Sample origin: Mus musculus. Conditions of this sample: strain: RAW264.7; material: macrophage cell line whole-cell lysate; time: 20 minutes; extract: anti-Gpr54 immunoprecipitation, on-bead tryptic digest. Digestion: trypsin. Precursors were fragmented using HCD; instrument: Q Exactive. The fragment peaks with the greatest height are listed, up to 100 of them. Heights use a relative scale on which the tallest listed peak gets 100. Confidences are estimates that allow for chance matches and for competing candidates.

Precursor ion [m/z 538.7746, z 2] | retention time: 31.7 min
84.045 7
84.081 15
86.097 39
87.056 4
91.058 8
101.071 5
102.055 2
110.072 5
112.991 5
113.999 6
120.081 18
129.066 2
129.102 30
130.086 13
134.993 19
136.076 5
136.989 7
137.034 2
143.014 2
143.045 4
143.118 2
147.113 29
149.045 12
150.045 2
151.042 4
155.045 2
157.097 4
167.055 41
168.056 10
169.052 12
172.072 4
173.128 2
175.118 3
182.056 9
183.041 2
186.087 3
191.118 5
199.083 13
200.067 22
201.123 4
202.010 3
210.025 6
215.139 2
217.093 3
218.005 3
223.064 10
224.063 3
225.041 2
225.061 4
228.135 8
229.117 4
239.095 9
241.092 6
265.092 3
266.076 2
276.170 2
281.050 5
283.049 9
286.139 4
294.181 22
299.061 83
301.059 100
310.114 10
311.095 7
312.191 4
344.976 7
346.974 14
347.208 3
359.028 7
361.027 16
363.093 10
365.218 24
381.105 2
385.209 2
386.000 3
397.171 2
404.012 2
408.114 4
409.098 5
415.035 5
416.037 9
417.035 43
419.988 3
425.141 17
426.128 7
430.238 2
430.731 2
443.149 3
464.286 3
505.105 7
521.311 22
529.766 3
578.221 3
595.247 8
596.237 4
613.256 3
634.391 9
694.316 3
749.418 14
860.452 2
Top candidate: [Formyl]-NGQDLGVAFK (0.30)
Observed mass: 1075.535 Da
Peaks accounted for: y1 at 147.11 | y2 at 294.18 | y3 at 365.22 | y4 at 464.29 | y5 at 521.31 | y6 at 634.39 | y7 at 749.42 | b1 at 143.05 | b2 at 200.07 | b4 at 443.15 | b6 at 613.26 | y1-18 at 129.10 | y1-17 at 130.09 | y2-18 at 276.17 | y3-18 at 347.21 | y8-17 at 860.45 | y8-18(2+) at 430.24 | y8-17(2+) at 430.73 | b2-18 at 182.06 | b2-17 at 183.04 | b3-18 at 310.11 | b3-17 at 311.10 | b4-18 at 425.14 | b4-17 at 426.13 | b6-18 at 595.25 | b7-18 at 694.32 | a2 at 172.07 | p-18(2+) at 529.77 | GVA internal at 228.14 | DLG internal at 286.14 | DLGV internal at 385.21 | immonium Q-17 at 84.05 | immonium K-17 at 84.08 | immonium L/I at 86.10 | immonium N at 87.06 | immonium Q at 101.07 | immonium F at 120.08